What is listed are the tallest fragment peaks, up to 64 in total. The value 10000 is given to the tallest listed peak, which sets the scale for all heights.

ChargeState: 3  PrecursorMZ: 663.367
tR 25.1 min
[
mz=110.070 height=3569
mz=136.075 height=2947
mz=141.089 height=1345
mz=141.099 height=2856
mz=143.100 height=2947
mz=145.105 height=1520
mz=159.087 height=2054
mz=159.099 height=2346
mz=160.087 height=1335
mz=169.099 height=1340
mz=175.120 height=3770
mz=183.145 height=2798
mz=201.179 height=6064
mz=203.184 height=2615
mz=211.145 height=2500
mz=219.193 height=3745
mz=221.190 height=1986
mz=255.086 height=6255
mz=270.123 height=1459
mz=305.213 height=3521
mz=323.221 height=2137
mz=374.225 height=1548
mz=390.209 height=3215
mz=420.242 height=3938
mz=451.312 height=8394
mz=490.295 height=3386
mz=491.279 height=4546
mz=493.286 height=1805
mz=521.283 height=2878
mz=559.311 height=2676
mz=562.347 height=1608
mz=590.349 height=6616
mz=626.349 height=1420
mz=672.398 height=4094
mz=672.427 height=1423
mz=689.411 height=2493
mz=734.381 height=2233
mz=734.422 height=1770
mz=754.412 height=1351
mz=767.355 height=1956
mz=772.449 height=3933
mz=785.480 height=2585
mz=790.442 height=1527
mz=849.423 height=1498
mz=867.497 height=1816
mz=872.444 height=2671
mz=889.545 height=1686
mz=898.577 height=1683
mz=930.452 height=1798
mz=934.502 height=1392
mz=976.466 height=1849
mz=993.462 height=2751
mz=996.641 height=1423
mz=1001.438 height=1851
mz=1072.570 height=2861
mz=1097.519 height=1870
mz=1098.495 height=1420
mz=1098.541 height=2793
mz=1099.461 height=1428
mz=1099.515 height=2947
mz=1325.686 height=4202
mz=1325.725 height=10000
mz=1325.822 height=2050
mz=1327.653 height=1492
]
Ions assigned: 175.12 [y1], 305.21 [tag ion], 493.29 [a2], 521.28 [b2], 559.31 [y5], 672.40 [y6], 734.42 [y14^2], 785.48 [y7], 849.42 [b5], 898.58 [y8], 976.47 [b7-NH3], 993.46 [b7]
Suggested sequence: [+304.2054]-SEVDNGSPIIISSPLR
Match probability: 99%
Molecular formula: C79[13C]7H146N23[15N]O29
Intensity explained: 18%
Bonds covered: 8 of 15
Protein match: Kunitz-type trypsin inhibitor (Ahy_B09g095435, A0A444XDS8)
Position in protein: 77-92
Measured neutral mass: 1987.079 Da
Order not shown by the fragments: S1-E2, V3-N5, G6-S7, S12-L15

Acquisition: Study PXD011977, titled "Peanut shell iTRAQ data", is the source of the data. Sample species: Arachis hypogaea. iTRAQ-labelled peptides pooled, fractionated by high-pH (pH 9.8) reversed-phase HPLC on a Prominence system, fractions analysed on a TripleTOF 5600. Recorded for this sample: run type: fraction series; material: shell; extract: high-pH reversed-phase peptide fraction; itraq channels: mixed treatment conditions. Protein digestion was performed with trypsin. The spectra were recorded on TripleTOF 5600.